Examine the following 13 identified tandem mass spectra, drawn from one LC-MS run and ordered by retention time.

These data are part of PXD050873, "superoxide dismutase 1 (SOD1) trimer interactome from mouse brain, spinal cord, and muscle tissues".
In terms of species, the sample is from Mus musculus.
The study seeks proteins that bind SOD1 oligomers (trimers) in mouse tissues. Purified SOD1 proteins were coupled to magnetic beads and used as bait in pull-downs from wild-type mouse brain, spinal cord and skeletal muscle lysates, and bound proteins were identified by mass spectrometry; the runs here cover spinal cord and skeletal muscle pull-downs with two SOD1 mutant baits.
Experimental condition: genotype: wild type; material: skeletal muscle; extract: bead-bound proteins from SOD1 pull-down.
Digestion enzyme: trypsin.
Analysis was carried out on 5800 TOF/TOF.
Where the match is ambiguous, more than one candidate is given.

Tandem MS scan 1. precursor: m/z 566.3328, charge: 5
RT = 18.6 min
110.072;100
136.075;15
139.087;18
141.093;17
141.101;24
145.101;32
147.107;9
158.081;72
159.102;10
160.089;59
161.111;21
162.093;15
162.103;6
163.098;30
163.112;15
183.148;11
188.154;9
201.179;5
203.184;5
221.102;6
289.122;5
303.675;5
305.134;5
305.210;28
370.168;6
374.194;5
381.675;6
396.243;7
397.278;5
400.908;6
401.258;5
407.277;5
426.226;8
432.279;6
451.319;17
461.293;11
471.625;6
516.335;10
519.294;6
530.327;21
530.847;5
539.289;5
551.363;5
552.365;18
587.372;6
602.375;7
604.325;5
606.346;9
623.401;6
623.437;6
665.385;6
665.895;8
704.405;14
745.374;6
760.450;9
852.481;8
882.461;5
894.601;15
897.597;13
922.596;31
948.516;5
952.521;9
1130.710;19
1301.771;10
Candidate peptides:
  [iTRAQ8plex]-K[iTRAQ8plex]GQHAAEIQPLAQSHATK[iTRAQ8plex] (0.90)
Explained peaks: 110.072 = immonium H, 922.596 = b3, 305.210 = whole tag, 530.327 = b4++, 1130.710 = b5, 552.365 = y2, 451.319 = y1, 894.601 = a3, 760.450 = y4, 665.895 = b7++, 623.401 = y3

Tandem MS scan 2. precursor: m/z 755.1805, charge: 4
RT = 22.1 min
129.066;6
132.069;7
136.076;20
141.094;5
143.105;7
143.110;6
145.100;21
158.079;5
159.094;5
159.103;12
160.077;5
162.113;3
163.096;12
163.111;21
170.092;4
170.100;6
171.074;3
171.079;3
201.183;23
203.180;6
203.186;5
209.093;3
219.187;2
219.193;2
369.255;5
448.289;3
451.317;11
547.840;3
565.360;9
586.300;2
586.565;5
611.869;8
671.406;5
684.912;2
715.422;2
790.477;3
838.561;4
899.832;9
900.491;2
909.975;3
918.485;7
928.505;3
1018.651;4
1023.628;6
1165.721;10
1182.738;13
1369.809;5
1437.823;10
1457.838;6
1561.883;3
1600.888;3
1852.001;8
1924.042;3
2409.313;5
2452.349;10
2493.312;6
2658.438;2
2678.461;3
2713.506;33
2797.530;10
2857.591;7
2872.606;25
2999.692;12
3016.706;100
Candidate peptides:
  [iTRAQ8plex]-K[iTRAQ8plex]TGQAAGFSYTDANK[iTRAQ8plex]NK[iTRAQ8plex] (0.99)
Explained peaks: 136.076 = immonium Y, 1182.738 = y5, 451.317 = y1, 1165.721 = b6, 565.360 = y2, 611.869 = b7++, 918.485 = b12++, 1023.628 = b4, 369.255 = b1++, 1369.809 = b8, 838.561 = b2, 448.289 = b3++, 1924.042 = y12, 1561.883 = y8, 909.975 = b12-NH3++, 547.840 = b5++

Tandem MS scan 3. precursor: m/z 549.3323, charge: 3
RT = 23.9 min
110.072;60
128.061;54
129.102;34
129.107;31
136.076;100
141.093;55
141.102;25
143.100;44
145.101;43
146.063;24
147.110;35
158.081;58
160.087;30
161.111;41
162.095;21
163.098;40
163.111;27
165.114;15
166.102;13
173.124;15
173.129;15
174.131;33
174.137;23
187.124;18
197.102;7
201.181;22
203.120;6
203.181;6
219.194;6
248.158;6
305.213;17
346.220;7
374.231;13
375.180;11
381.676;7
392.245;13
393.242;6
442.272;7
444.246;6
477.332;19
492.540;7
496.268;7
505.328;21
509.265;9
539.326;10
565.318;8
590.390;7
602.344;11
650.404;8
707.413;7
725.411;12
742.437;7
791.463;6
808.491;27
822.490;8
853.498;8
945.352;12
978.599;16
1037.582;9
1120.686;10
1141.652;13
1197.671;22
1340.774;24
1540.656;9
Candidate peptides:
  [iTRAQ8plex]-SLYGLGGSK[iTRAQ8plex]R (0.99)
Explained peaks: 136.076 = immonium Y, 808.491 = y5, 505.328 = b2, 477.332 = a2, 305.213 = whole tag, 978.599 = y7, 392.245 = b1, 1141.652 = y8, 725.411 = b4, 590.390 = y2-NH3, 791.463 = y5-NH3

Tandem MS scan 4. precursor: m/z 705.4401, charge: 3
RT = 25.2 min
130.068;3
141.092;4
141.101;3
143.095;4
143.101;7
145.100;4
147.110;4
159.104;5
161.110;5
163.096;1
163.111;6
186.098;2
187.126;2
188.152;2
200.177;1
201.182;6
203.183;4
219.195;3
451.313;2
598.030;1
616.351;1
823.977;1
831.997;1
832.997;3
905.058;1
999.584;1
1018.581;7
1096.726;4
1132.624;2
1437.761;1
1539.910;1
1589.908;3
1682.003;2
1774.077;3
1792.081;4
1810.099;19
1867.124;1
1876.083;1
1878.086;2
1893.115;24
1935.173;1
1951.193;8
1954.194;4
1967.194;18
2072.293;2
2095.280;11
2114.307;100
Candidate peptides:
  [iTRAQ8plex]-LRSEIDNVK[iTRAQ8plex]K[iTRAQ8plex] (0.90)
Explained peaks: 2114.307 = parent, 1018.581 = b6, 1096.726 = y4, 451.313 = y1, 1132.624 = b7, 616.351 = b8++

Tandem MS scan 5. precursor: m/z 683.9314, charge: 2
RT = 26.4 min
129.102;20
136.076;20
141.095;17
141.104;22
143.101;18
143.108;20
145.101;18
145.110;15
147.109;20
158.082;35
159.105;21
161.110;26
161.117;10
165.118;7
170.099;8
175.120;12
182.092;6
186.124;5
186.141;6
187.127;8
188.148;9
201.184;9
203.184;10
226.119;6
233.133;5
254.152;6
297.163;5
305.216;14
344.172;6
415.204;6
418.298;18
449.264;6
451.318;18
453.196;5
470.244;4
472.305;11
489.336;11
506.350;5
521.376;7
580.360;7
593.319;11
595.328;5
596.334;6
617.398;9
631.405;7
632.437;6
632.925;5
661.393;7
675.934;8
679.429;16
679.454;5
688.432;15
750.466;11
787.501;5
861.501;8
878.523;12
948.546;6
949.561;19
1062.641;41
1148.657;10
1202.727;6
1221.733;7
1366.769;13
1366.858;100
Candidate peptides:
  [iTRAQ8plex]-IAQAVEK[iTRAQ8plex] (0.99)
Explained peaks: 1366.858 = parent, 949.561 = y6, 418.298 = b1, 451.318 = y1, 679.429 = y3, 688.432 = b4, 878.523 = y5, 489.336 = b2, 750.466 = y4, 617.398 = b3, 861.501 = y5-NH3, 580.360 = y2, 787.501 = b5

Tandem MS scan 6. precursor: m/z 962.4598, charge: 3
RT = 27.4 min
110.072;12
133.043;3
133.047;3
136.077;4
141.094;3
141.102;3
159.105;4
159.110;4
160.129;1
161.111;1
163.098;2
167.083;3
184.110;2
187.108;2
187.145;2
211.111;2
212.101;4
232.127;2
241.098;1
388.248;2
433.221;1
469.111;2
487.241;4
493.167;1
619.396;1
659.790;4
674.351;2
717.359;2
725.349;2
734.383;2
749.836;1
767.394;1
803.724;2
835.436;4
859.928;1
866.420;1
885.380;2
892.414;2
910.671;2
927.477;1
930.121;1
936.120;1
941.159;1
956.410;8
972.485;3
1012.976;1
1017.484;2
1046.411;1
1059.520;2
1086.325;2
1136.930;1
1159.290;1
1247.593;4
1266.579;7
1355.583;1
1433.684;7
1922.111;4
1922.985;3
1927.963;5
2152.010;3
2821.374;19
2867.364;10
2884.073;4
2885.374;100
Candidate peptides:
  [iTRAQ8plex]-M[Oxidation]SGEC[Carbamidomethyl]APNVSVSVSTSHTTISGGGSR (0.90)
Explained peaks: 2885.374 = parent, 110.072 = immonium H, 956.410 = b6, 1433.684 = y15, 1266.579 = b9, 1247.593 = y13, 835.436 = y9, 972.485 = y10, 2152.010 = b18, 133.043 = immonium C(cam), 734.383 = y8, 1059.520 = y11, 1017.484 = b17-NH3++, 717.359 = y15++, 885.380 = b5, 725.349 = b4, 892.414 = b6-CH4SO, 859.928 = y18++, 433.221 = y5

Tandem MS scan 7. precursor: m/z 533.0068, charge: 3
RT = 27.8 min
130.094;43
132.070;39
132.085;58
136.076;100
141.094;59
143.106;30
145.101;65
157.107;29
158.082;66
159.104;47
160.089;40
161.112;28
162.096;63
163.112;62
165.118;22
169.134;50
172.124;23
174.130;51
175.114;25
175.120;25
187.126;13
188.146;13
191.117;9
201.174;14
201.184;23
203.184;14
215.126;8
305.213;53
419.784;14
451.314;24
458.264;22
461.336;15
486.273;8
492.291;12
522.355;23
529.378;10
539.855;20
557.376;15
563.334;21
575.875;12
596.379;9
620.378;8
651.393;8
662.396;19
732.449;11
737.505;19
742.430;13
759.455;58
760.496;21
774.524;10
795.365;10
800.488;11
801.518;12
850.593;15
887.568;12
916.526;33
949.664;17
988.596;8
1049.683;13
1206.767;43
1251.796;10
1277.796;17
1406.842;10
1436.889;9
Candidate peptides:
  [iTRAQ8plex]-TK[iTRAQ8plex]PVAFAVR (0.90)
Explained peaks: 759.455 = y7, 305.213 = whole tag, 157.107 = y1-H2O, 175.120 = y1, 563.334 = y5, 662.396 = y6, 419.784 = b2++, 742.430 = y7-NH3, 492.291 = y4, 596.379 = y8++

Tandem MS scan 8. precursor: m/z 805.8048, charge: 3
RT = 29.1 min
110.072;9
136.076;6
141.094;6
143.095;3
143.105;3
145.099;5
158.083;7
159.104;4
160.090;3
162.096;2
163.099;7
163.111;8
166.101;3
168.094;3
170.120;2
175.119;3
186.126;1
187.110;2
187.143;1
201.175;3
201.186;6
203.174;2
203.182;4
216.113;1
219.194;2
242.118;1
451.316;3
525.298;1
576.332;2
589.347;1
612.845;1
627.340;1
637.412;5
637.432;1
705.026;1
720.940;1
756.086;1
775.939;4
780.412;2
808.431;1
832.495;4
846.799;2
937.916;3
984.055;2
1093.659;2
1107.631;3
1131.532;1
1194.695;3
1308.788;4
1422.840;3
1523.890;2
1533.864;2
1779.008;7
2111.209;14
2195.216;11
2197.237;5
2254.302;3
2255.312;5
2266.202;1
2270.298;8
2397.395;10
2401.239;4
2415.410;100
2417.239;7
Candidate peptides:
  [iTRAQ8plex]-GYK[iTRAQ8plex]HTLNQIDSVK[iTRAQ8plex] (0.99)
Explained peaks: 2415.410 = parent, 110.072 = immonium H, 1779.008 = b10, 136.076 = immonium Y, 637.412 = y3, 832.495 = b9++, 775.939 = b8++, 1308.788 = b6, 1422.840 = b7, 451.316 = y1, 1107.631 = y7, 1533.864 = b8-NH3, 589.347 = b5-H2O++, 525.298 = b2

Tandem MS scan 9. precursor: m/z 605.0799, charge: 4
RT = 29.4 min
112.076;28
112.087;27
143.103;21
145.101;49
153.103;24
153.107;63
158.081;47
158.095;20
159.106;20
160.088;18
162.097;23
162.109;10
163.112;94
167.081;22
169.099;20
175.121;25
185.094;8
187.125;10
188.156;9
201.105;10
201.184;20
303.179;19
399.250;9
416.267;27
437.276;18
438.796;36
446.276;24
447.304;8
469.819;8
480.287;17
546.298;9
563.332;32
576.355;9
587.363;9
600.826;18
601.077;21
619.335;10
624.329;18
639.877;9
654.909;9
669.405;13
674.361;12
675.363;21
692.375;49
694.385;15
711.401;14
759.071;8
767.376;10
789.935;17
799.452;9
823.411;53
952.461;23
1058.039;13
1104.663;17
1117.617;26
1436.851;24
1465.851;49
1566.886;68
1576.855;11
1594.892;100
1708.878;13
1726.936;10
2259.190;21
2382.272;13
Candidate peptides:
  [iTRAQ8plex]-RK[iTRAQ8plex]PMSQEEMEFIQR (0.99)
Explained peaks: 1594.892 = b8, 823.411 = y6, 1465.851 = b7, 692.375 = y5, 438.796 = b2-NH3++, 563.332 = y4, 112.087 = immonium R-NH3, 416.267 = y3, 175.121 = y1, 446.276 = b6+++, 952.461 = y7, 601.077 = parent-NH3++++ 13C, 158.095 = y1-NH3, 303.179 = y2, 600.826 = parent-NH3++++, 674.361 = y5-H2O, 546.298 = y4-NH3

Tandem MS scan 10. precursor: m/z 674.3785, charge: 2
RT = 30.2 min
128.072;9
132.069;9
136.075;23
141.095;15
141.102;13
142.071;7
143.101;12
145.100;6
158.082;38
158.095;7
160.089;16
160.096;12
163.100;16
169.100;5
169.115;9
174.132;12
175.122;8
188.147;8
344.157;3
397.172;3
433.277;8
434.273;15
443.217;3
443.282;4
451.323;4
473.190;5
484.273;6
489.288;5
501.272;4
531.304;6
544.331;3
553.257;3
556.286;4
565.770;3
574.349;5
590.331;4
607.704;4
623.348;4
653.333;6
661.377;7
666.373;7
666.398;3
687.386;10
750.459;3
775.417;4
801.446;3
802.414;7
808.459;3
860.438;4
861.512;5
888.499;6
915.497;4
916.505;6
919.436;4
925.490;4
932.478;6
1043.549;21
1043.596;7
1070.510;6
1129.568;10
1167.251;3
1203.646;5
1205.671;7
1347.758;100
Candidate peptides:
  [iTRAQ8plex]-QLDNIVGER (0.90)
Explained peaks: 1347.758 = parent, 687.386 = y6, 175.122 = y1, 433.277 = b1, 802.414 = y7, 661.377 = b3, 158.095 = y1-NH3, 888.499 = b5, 775.417 = b4, 915.497 = y8, 443.217 = y4-NH3, 344.157 = y3-NH3

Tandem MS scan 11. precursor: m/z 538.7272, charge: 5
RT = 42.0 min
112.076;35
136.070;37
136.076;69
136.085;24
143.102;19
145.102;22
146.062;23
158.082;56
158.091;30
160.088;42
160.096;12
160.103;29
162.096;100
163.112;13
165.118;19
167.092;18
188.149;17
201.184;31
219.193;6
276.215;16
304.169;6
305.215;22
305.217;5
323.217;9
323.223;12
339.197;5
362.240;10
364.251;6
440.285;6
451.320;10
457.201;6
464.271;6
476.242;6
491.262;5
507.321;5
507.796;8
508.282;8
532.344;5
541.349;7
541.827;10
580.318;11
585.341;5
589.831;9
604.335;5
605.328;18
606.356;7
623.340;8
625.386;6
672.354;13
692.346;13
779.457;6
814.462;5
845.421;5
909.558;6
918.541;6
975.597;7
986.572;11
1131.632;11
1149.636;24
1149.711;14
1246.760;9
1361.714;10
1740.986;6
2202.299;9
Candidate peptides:
  [iTRAQ8plex]-GQDIK[iTRAQ8plex]VPPPLPQFGRK[iTRAQ8plex] (0.90)
Explained peaks: 305.215 = whole tag, 605.328 = b3, 1149.711 = y7, 362.240 = b1, 451.320 = y1, 1246.760 = y8, 625.386 = b6++

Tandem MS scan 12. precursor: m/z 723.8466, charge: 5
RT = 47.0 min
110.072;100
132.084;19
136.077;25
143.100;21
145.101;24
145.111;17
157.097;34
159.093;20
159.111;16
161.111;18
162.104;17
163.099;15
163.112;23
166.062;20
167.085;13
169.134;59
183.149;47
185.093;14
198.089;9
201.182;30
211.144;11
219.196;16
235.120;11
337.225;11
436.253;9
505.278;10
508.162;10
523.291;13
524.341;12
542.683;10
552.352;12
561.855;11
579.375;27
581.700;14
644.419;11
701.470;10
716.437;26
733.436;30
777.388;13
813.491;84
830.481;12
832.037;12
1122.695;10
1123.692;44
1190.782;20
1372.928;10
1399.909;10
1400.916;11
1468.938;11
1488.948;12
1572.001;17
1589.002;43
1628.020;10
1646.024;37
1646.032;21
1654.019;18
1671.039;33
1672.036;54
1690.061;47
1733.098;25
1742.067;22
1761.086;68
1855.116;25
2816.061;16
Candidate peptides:
  [iTRAQ8plex]-SK[iTRAQ8plex]RPIPISTTAPPIQSPLPVIPHQK[iTRAQ8plex] (0.90)
Explained peaks: 110.072 = immonium H, 813.491 = y4, 1761.086 = b11, 1672.036 = b10-H2O, 1690.061 = b10, 1589.002 = b9, 579.375 = y2, 716.437 = y3, 1733.098 = a11, 1855.116 = y14, 1190.782 = b5, 523.291 = internal-PPIQS, 561.855 = y7++, 1400.916 = b7, 644.419 = b6++, 1122.695 = y7, 1372.928 = a7, 436.253 = internal-PPIQ

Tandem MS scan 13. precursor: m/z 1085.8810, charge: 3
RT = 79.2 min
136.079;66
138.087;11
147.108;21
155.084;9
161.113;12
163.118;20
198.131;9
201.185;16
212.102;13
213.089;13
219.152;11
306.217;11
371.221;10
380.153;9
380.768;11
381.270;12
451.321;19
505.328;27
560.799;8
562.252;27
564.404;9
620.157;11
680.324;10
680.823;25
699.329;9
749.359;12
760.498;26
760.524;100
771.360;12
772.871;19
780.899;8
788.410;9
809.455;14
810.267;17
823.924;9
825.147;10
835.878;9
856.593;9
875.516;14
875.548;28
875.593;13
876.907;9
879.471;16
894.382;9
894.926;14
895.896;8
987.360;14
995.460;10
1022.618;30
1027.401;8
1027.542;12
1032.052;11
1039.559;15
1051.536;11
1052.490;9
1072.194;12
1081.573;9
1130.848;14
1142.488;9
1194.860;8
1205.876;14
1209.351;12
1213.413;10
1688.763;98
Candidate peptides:
  [iTRAQ8plex]-TVGM[Oxidation]VAGDEESYEVFADLFDPVIK[iTRAQ8plex] (0.90)
Explained peaks: 760.524 = y4, 1688.763 = b13, 136.079 = immonium Y, 1022.618 = y6, 875.548 = y5, 505.328 = b2, 451.321 = y1, 380.768 = y4++, 1051.536 = b8, 564.404 = y2